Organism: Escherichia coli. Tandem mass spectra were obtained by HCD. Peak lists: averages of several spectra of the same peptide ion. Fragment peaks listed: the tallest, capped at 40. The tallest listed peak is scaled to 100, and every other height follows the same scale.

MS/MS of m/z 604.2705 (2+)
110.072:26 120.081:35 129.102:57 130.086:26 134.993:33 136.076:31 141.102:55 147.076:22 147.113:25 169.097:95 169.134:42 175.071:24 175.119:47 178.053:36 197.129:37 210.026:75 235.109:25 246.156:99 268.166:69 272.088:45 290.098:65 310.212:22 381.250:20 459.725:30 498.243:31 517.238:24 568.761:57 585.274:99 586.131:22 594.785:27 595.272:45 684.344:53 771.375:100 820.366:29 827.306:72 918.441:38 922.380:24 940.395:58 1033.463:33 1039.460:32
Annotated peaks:
175.119 y1
246.156 y2
498.243 y4
585.274 y5
684.344 y6
771.375 y7
918.441 y8
459.725 y8^2
517.238 y9^2
175.071 b2
290.098 b3
272.088 b3-18
147.076 a2
235.109 internal FS
110.072 immonium H
120.081 immonium F
Proposed peptides:
1. SSDFSVSHDAR - 99%
Mods: none
Chemical formula: C49H74N16O20